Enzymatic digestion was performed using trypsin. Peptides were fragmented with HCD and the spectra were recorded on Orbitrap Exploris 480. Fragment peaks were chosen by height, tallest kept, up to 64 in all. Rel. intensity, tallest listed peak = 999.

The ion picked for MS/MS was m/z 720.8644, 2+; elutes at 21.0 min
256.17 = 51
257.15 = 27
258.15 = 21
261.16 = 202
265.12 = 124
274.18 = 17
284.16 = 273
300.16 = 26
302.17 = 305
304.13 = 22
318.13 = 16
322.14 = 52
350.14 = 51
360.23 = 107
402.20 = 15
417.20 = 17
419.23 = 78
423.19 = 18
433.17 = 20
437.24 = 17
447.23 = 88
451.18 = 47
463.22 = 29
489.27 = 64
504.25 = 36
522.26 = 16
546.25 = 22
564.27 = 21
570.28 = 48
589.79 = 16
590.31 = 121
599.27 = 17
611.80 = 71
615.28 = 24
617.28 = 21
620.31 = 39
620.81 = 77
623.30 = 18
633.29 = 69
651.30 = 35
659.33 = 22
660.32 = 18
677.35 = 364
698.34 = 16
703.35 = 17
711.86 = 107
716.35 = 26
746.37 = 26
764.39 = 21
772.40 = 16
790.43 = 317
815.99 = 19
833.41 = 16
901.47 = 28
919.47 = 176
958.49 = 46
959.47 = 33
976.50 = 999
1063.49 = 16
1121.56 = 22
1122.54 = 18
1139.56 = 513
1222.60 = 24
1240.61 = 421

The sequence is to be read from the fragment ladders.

Since the precursor at m/z 720.8644 has charge 2+, its neutral mass is 1439.714 Da.

Start at 19.018 (water plus a proton) and follow the y series from the C-terminus:
y2 261.16: +242.14 = tentatively E + L/I, or K + N, order unknown
y3 360.23: +99.07 = V
y4 489.27: +129.04 = E
y5 590.31: +101.04 = T
y6 677.35: +87.04 = S
y7 790.43: +113.08 = L/I
y8 919.47: +129.04 = E
y9 976.50: +57.03 = G
y10 1139.56: +163.06 = Y
y11 1240.61: +101.05 = T
End of the y ladder to MH+: 200.11 = tentatively L/I + S, or T + V, order unknown

We read the b series from the N-terminus, starting from a proton (1.007):
b? 302.17: +301.16 = a gap that this step does not resolve
b? 522.26: +220.09 = tentatively G + Y, order unknown
b? 651.30: +129.04 = E
b? 764.39: +113.09 = L/I

Reading, N- to C-terminus: (200.11 Da)TYGELSTEV(242.14 Da) (unresolved stretches are given as masses). Each L may be isoleucine.

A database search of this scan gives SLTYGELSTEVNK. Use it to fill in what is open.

SL accounts for the 200.11 gap (calc. 200.116).
NK accounts for the 242.14 gap (calc. 242.138).
The whole peptide comes to 1439.714 Da, against 1439.714 measured.

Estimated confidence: 99%
Explained peaks: 976.50: y9; 1139.56: y10; 1240.61: y11; 677.35: y6; 790.43: y7; 302.17: b3; 284.16: b3-H2O; 261.16: y2; 919.47: y8; 265.12: internal TY; 590.31: y5; 711.86: precursor-H2O++; 360.23: y3; 447.23: b4-H2O; 620.81: y11++; 611.80: y11-H2O++; 633.29: b6-H2O; 489.27: y4; 322.14: internal TYG; 350.14: internal YGE; 570.28: y10++; 451.18: internal TYGE; 958.49: y9-H2O; 504.25: b5-H2O; 651.30: b6; 959.47: y9-NH3; 463.22: internal YGEL; 901.47: y8-H2O; 746.37: b7-H2O; 300.16: internal GEL; 1222.60: y11-H2O; 1121.56: y10-H2O; 304.13: internal TYG-H2O; 659.33: y6-H2O; 764.39: b7; 1122.54: y10-NH3; 660.32: y6-NH3; 623.30: a6; 274.18: a3; 522.26: b5; 318.13: internal STE; 1063.49: b10-H2O; 833.41: b8-H2O